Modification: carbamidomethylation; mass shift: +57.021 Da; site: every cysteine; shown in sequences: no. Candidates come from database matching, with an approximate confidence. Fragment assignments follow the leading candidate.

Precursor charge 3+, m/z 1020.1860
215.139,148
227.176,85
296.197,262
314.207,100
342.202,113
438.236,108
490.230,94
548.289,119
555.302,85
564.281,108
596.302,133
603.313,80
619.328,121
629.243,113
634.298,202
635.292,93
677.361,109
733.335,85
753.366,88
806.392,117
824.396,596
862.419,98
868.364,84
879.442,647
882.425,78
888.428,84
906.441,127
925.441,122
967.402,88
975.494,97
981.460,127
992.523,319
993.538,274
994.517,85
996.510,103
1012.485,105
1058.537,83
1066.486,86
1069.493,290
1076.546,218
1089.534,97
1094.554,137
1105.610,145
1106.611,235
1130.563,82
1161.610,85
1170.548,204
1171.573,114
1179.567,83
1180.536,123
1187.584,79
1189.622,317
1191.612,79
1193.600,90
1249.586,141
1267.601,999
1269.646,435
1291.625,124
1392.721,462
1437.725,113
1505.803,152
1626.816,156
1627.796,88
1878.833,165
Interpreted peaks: 227.18 b(2), 314.21 a(3), 342.20 b(3), 438.24 y(3), 490.23 internal LDFN, 596.30 y(5), 603.31 b(5), 634.30 y(12)++, 806.39 y(7)-H2O, 824.40 y(7), 906.44 y(25)+++, 925.44 y(8), 1012.49 y(9), 1058.54 b(20)-H2O++, 1069.49 y(10), 1094.55 y(20)-NH3++, 1170.55 y(11), 1171.57 y(22)-NH3++, 1249.59 y(12)-H2O, 1267.60 y(12), 1437.73 y(14)
Match: ILDFNPGPDKYFTLGLPTGSTPMGTYQK - 0.90
PTMs: none
Molecular formula: C141H212N32O42S
Precursor mass error: +6.7 ppm
Matched intensity: 38%
Bonds covered: 12 of 27
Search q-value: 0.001
Protein match: Glucosamine-6-phosphate isomerase (DPMN_115620, A0A9D4QTI7)
Position in protein: 24-51
Organism: Dreissena polymorpha
Observed mass: 3057.536 Da
Stretches of unproven order: F4-N5, P6-L14, G15-L16, P22-M23, G24-T25, Y26-K28

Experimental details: Sampled organism(s): Dreissena polymorpha. Digest: trypsin. Mass spectrometer: Q Exactive.